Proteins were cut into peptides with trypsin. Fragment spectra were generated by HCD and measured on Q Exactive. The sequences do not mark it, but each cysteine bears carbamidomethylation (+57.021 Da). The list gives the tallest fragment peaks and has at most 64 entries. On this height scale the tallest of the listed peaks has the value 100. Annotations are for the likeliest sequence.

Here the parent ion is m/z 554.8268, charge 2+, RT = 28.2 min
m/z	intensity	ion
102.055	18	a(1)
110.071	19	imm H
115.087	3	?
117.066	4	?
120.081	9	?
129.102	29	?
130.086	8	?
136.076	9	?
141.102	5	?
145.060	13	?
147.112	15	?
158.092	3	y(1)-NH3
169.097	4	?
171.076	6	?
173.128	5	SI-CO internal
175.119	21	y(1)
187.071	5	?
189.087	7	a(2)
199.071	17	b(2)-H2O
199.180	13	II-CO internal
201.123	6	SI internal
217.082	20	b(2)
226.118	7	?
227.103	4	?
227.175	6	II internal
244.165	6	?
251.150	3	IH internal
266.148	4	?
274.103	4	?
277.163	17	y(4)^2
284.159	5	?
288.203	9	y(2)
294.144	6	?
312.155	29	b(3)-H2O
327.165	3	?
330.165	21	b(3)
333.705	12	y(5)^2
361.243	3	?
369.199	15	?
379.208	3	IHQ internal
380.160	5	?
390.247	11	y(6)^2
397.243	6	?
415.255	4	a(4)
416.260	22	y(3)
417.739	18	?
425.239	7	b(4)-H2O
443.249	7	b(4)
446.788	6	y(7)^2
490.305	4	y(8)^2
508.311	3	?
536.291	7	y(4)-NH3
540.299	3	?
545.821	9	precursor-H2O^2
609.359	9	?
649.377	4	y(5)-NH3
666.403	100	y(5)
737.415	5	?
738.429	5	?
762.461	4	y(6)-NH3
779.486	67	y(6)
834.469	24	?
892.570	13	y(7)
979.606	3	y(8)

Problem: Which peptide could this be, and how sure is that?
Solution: {"ESIIIHQLR": "secure"}
Likely interfering peptide: SGEPQTFTLK (2+, m/z 554.29): b(2) 145.060, y(1) 147.112, b(3) 274.103, y(3) 361.243, y(4) 508.311, y(5) 609.359, y(6) 737.415, y(7) 834.469